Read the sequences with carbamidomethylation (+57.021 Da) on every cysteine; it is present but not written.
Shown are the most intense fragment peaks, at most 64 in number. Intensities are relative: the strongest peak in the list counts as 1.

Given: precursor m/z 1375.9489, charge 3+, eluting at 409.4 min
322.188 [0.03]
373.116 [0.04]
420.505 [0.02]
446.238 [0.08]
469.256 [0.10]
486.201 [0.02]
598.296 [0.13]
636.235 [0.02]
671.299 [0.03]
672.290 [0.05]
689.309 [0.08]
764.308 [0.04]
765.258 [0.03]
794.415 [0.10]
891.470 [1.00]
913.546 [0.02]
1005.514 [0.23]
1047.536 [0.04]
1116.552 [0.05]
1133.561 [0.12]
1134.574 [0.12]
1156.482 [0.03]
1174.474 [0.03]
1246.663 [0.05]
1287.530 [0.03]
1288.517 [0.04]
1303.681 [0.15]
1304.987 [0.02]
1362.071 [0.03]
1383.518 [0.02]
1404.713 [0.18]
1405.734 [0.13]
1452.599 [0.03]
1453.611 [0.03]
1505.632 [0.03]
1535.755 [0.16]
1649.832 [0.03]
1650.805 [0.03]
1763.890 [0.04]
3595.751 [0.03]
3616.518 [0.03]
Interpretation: QTDKSEPCDLMFFGSDDNFENIMTGLQNPPVEFFR
How sure: probable
Chemical formula: C181H265N45O60S3 | Monoisotopic mass: 4124.8231 Da | Cleavages seen: 13 of 34 | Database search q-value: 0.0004 | Residues whose order the peaks leave open: Q1-E6, P7-F12, F13-I22, P30-V31, F34-R35
Peak identities: 891.47 = y7+; 1005.51 = y8+; 1404.71 = y12+; 1535.76 = y13+; 1303.68 = y11+; 598.30 = y4+; 1134.57 = y9+ M+1; 1133.56 = y9+; 469.26 = y3+; 794.42 = y6+; 689.31 = b6+; 446.24 = y7++; 1116.55 = y9-NH3+; 1246.66 = y10+; 672.29 = b6-NH3+; 1288.52 = b11-NH3+; 373.12 = PCD internal; 764.31 = PCDLMF internal; 1453.61 = b12+ M+1; 1287.53 = b11-H2O+; 1452.60 = b12+; 1156.48 = b10-H2O+; 671.30 = b6-H2O+; 322.19 = y2+; 486.20 = PCDL internal

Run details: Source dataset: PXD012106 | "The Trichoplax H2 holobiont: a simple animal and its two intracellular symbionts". The sample material stems from Trichoplax sp. H2. Recorded for this sample: material: whole animals. Protein digestion was performed with trypsin. Spectra were acquired by HCD fragmentation; the instrument was Q Exactive.